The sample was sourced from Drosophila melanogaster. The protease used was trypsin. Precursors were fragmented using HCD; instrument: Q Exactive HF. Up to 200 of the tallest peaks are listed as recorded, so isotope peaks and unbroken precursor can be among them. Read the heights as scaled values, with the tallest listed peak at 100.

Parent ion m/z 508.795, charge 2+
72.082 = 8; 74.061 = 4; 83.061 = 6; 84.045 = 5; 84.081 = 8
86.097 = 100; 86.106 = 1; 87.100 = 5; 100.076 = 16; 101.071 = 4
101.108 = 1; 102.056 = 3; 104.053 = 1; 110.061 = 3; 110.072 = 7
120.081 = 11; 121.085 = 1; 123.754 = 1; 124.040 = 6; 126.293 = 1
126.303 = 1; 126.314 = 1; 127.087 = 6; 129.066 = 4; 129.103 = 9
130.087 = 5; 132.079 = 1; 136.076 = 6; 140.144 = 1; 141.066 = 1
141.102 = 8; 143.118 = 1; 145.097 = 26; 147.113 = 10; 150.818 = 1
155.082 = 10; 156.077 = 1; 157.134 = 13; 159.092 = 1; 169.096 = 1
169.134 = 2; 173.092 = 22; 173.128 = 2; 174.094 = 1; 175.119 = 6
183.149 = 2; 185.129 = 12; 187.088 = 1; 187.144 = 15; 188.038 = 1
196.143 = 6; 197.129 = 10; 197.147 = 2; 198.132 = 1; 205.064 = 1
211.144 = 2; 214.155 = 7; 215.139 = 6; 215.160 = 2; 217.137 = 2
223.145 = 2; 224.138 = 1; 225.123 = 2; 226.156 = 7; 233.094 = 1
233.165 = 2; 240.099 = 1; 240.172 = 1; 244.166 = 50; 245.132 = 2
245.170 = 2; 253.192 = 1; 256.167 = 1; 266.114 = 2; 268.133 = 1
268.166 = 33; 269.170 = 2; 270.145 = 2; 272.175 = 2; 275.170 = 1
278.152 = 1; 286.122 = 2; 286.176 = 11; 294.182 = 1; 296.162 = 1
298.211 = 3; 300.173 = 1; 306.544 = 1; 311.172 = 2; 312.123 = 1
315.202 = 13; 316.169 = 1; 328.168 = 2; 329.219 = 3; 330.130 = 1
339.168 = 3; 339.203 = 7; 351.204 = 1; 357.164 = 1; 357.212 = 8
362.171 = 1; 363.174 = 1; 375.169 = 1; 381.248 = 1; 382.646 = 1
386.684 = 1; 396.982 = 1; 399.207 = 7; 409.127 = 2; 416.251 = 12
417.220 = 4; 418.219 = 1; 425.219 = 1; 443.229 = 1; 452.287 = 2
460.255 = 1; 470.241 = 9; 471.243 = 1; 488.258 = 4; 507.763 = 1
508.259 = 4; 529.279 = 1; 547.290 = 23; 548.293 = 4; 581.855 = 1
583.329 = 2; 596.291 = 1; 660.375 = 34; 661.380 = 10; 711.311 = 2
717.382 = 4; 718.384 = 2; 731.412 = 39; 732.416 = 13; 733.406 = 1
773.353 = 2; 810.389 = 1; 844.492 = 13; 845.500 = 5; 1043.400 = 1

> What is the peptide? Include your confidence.
ATLAIMTAPK 99%

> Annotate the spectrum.
74.06,immonium T
84.08,immonium K-NH3
86.10,immonium L/I
87.10,immonium L/I isotope
101.11,immonium K
104.05,immonium M
129.10,y1-H2O+
130.09,y1-NH3+
141.10,internal-AP-CO
145.10,a2+
147.11,y1+
155.08,b2-H2O+
157.13,internal-LA-CO
169.10,internal-AP
173.09,b2+
174.09,b2+ isotope
185.13,internal-LA
187.14,internal-TL-CO
197.13,internal-TL-H2O
198.13,internal-TL-H2O isotope
215.14,internal-TL
217.14,internal-IM-CO
226.16,y2-H2O+
233.09,internal-MT
244.17,y2+
245.13,internal-IM
245.17,y2+ isotope
268.17,b3-H2O+
269.17,b3-H2O+ isotope
270.15,internal-TAP
286.18,b3+
298.21,internal-LAI
315.20,y3+
316.17,internal-AIM
329.22,a4+
339.20,b4-H2O+
357.21,b4+
416.25,y4+
417.22,internal-AIMT
418.22,internal-AIMT isotope
452.29,b5-H2O+
529.28,y5-H2O+
547.29,y5+
548.29,y5+ isotope
583.33,b6-H2O+
660.38,y6+
661.38,y6+ isotope
731.41,y7+
732.42,y7+ isotope
844.49,y8+
845.50,y8+ isotope

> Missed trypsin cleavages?
Missed cleavages: none.

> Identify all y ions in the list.
y1, y2, y3, y4, y5, y6, y7 and y8.

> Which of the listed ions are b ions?
b2, b3 and b4.